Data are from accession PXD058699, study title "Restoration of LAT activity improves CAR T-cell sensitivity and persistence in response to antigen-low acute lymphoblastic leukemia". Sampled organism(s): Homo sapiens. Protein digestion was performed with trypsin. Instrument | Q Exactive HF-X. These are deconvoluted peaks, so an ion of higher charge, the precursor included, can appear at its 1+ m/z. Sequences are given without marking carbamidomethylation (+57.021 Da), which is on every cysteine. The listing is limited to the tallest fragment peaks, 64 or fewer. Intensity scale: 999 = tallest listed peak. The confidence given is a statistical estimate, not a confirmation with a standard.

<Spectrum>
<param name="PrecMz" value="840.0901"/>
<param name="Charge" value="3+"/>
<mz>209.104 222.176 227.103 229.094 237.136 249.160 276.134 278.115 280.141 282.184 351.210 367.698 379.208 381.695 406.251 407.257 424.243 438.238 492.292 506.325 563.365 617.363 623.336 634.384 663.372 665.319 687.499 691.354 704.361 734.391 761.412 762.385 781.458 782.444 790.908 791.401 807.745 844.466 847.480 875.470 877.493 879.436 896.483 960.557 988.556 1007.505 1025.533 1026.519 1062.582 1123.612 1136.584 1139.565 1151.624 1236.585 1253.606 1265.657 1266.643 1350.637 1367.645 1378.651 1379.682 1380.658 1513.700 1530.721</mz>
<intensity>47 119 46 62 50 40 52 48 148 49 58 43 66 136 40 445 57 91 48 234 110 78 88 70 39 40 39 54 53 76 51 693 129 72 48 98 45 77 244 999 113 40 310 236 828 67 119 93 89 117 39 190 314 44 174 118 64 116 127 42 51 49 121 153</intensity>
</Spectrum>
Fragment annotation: y2 = 222.176 | y4 = 407.257 | y5 = 506.325 | y6 = 634.384 | y7 = 781.458 | y8 = 896.483 | y9 = 1025.533 | y10 = 1139.565 | y11 = 1253.606 | y12 = 1367.645 | y13 = 1530.721 | b3 = 351.210 | b6 = 691.354 | b7 = 762.385 | b7^2 = 381.695 | b8 = 875.470 | b8^2 = 438.238 | b9 = 988.556 | b10 = 1151.624 | b11 = 1265.657 | y6-NH3 = 617.363 | y9-H2O = 1007.505 | y11-NH3 = 1236.585 | y12-NH3 = 1350.637 | y13-NH3 = 1513.700 | a7 = 734.391 | a8 = 847.480 | a9 = 960.557 | internal PE = 227.103 | internal NN = 229.094 | internal FQ = 276.134 | internal YN = 278.115
Likeliest peptide: TSR(+6.02)PENAIIYNNNEDFQVGQAK(+4.03) - 99%
Modified residues: a heavy SILAC label on R3 and a SILAC label on K22
Mass error: -0.3 ppm
Share of listed intensity explained: 76%
Backbone bonds with an ion: 15 of 21
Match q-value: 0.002
Source protein: Transketolase (TKT, P29401)
Residues: 472-493
Species: Homo sapiens
Precursor neutral mass: 2517.248 Da
Residues whose order the peaks leave open: T1-R3, P4-N6, G19-Q20, A21-K22